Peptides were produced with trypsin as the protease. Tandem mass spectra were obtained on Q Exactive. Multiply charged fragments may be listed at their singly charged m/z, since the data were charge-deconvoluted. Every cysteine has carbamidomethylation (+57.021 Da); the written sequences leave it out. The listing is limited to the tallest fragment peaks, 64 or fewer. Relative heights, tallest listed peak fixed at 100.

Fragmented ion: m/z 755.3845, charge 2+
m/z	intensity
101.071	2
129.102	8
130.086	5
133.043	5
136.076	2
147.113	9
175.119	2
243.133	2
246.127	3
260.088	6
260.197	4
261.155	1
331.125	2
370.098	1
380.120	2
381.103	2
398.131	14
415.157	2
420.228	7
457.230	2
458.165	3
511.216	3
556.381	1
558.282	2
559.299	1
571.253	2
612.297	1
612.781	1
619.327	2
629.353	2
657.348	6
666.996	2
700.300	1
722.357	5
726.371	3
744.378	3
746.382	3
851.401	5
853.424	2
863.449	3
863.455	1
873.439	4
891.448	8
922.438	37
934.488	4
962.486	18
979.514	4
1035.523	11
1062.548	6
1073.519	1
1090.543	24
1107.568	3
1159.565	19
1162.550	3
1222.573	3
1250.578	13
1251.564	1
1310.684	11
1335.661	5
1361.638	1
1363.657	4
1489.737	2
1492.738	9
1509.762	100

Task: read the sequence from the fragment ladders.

The precursor is at m/z 755.3845, its charge is 2+, and its neutral mass is 1508.754 Da.

y ladder, starting at 19.018 for water plus a proton, read from the C-terminus:
y1 147.113: +128.095 = K
y2 260.197: +113.084 = L/I
y3 420.228: +160.031 = C(+57.02)
y5 619.327: +199.099 = possibly A + Q (order not shown)
y7 853.424: +234.097 = possibly A + Y, or F + S, or H + P (order not shown)
From: last y ion; to: whole peptide (MH+); difference: 656.34 = unidentified residues

b series | from N-terminus | start H+ (1.007):
b? 457.230: +456.223 = unidentified residues
b? 558.282: +101.052 = T
b? 657.348: +99.066 = V
b? 744.378: +87.030 = S
b? 891.448: +147.070 = F
b? 962.486: +71.038 = A
b? 1090.543: +128.057 = Q
b? 1250.578: +160.035 = C(+57.02)
b? 1363.657: +113.079 = L/I
What is left from the last b ion to MH+ less water: 128.09 = K

So far the sequence reads (456.223 Da)TVSFAQCLK, with masses in place of the unread parts. Any L could be I.

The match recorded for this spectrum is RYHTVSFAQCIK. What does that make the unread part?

- RYH: calculated 456.223, observed 456.223
The whole peptide comes to 1508.756 Da, against 1508.754 measured.

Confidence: confident
Fragment annotation: 101.071 is imm Q | 129.102 is y_1-H2O | 130.086 is y_1-NH3 | 133.043 is imm C(cam) | 136.076 is imm Y | 147.113 is y_1 | 260.197 is y_2 | 420.228 is y_3 | 457.230 is b_3 | 558.282 is b_4 | 619.327 is y_5 | 629.353 is a_5 | 657.348 is b_5 | 726.371 is b_6-H2O | 744.378 is b_6 | 746.382 is precursor-H2O++ | 853.424 is y_7 | 863.455 is a_7 | 873.439 is b_7-H2O | 891.448 is b_7 | 934.488 is y_8-H2O | 962.486 is b_8 | 1035.523 is y_9-H2O | 1062.548 is a_9 | 1073.519 is b_9-NH3 | 1090.543 is b_9 | 1222.573 is a_10 | 1250.578 is b_10 | 1335.661 is y_11-H2O | 1363.657 is b_11 | 1509.762 is precursor